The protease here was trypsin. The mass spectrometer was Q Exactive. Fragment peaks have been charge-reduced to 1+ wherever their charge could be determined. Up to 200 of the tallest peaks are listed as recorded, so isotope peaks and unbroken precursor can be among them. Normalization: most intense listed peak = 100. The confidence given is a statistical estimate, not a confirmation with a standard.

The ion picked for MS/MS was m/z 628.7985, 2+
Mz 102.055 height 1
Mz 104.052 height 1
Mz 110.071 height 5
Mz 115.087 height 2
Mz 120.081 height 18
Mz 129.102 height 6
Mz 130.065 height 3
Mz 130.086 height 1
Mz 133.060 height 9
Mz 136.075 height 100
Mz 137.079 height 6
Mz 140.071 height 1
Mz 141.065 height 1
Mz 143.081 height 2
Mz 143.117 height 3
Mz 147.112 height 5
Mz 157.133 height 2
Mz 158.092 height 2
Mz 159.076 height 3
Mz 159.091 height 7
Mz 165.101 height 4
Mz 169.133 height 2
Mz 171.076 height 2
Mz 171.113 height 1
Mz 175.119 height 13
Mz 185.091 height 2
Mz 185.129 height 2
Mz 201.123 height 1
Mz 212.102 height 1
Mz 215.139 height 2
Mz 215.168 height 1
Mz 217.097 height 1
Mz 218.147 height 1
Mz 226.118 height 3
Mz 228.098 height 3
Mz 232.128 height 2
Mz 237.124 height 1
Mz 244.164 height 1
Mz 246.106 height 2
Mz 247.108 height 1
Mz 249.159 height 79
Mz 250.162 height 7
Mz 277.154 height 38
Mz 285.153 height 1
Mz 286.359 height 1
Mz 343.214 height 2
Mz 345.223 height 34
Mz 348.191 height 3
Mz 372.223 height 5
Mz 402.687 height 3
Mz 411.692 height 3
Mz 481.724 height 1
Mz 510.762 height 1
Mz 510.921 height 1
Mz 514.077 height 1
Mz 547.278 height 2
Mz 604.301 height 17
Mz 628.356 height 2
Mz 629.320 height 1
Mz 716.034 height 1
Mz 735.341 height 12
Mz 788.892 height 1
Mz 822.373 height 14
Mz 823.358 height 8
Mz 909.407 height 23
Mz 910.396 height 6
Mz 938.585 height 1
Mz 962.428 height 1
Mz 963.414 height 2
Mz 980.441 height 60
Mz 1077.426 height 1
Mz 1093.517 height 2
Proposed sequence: YLASSMGSDGIR [secure]
Mods: none
Calculated monoisotopic mass: 1255.5867 Da
Mass error: -3.4 ppm
Share of listed intensity explained: 78%
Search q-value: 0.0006
Peak labels: 175.119: y1; 345.223: y3; 547.278: y5; 604.301: y6; 735.341: y7; 822.373: y8; 411.692: y8^2; 909.407: y9; 980.441: y10; 1093.517: y11; 277.154: b2; 348.191: b3; 158.092: y1-NH3; 402.687: y8-H2O^2; 962.428: y10-H2O; 963.414: y10-NH3; 481.724: y10-H2O^2; 249.159: a2; 141.065: int AS-H2O; 143.117: int GI-CO; 157.133: int LA-CO; 159.076: int AS; 171.113: int GI; 185.129: int LA; 228.098: int ASS-H2O; 246.106: int ASS; 104.052: M immonium; 136.075: Y immonium; 137.079: Y immonium+i; 250.162: a2+i